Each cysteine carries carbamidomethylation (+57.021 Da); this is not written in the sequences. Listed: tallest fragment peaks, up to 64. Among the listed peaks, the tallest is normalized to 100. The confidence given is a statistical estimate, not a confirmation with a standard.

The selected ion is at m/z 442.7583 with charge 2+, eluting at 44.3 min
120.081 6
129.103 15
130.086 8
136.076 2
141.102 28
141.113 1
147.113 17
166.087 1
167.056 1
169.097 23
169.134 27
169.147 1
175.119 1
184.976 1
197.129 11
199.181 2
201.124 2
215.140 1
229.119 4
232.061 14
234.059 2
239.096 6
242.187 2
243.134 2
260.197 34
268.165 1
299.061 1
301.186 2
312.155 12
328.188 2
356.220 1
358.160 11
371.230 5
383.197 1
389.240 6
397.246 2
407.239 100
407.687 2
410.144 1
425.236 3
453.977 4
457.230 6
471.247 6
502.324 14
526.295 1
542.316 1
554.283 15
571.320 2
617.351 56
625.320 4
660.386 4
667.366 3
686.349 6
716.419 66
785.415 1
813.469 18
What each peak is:
147.11: y1 +K
260.20: y2 +L
389.24: y3 +E
502.32: y4 +L
617.35: y5 +D
716.42: y6 +V
813.47: y7 +P
407.24: y7^2
169.10: b2 +AP
268.17: b3 +V
383.20: b4 +D
625.32: b6 +LE
129.10: y1-H2O
130.09: y1-NH3
242.19: y2-H2O
371.23: y3-H2O
141.10: a2
169.13: internal PV-CO
197.13: internal PV
201.12: internal DL-CO
215.14: internal LE-CO
229.12: internal DL
243.13: internal LE
312.16: internal PVD
328.19: internal VDL
356.22: internal LEL
358.16: internal DLE
457.23: internal VDLE
471.25: internal DLEL
554.28: internal PVDLE
667.37: internal PVDLEL
Candidates, best first: {"APVDLELK": "99%"}
PTMs: none
Precursor error: +0.6 ppm
Protein match: Prefoldin subunit 1 (PFDN1, O60925)
Position in protein: 3-10
Protein's organism: Homo sapiens
Neutral mass: 883.502 Da
Residues the ladder does not order: none

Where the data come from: In terms of species, the sample is from Homo sapiens. Fragmentation was done with HCD.